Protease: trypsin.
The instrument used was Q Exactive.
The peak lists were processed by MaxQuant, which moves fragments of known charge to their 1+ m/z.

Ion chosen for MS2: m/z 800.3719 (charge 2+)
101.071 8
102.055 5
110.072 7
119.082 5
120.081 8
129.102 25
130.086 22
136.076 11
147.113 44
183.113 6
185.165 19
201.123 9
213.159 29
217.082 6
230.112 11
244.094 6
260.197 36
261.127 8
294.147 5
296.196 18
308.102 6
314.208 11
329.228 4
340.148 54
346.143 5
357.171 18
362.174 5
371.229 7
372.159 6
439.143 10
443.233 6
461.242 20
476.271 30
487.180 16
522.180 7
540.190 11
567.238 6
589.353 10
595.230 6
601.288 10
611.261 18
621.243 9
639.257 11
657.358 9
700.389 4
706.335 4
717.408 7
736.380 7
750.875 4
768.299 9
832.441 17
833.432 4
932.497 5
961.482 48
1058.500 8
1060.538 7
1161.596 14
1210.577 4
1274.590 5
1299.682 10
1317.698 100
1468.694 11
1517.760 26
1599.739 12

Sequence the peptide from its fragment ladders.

Given a precursor m/z of 800.3719 and a charge of 2+, the neutral mass equals 1598.729 Da.

Stepping through the y ions from the C-terminus, beginning from water plus a proton (19.018):
y1 147.113: +128.095 = K
y2 260.197: +113.084 = L/I
y4 476.271: +216.074 = a mass that would fit D + T, or E + S
y5 589.353: +113.082 = L/I
y6 717.408: +128.055 = Q
y7 832.441: +115.033 = D
y8 961.482: +129.041 = E
y10 1161.596: +200.114 = a mass that would fit L/I + S, or T + V
y11 1317.698: +156.102 = R
y12 1468.694: +150.996 = C(+47.98)
What remains between the final y ion and the whole peptide (MH+)? 131.04 = M

b ladder, read from the N-terminal end, beginning with a proton (1.007):
b(n) 439.143: +438.136 = an unassigned stretch
b(n) 540.190: +101.047 = T
b(n) 639.257: +99.067 = V
b(n) 768.299: +129.042 = E

Putting the steps together: MC[Trioxidation]RTVEDQL[216.074 Da]LK. This is not a full sequence. Leu and Ile weigh the same, so both are written L.

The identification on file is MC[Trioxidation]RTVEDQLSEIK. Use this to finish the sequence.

SE accounts for the 216.074 gap (calc. 216.075).
Peptide mass: 1598.728 Da (calculated).

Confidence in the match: high, 85%
Assigned peaks: 147.113 y1 | 260.197 y2 | 476.271 y4 | 589.353 y5 | 717.408 y6 | 832.441 y7 | 961.482 y8 | 1161.596 y10 | 1317.698 y11 | 1468.694 y12 | 439.143 b3 | 540.190 b4 | 639.257 b5 | 768.299 b6 | 129.102 y1-H2O | 130.086 y1-NH3 | 371.229 y3-H2O | 700.389 y6-NH3 | 1299.682 y11-H2O | 522.180 b4-H2O | 621.243 b5-H2O | 611.261 a5 | 1599.739 prec | 183.113 internal TV-H2O | 201.123 internal TV | 217.082 internal SE | 244.094 internal DQ | 308.102 internal C[Trioxidation]R | 101.071 Imm-Q | 102.055 Imm-E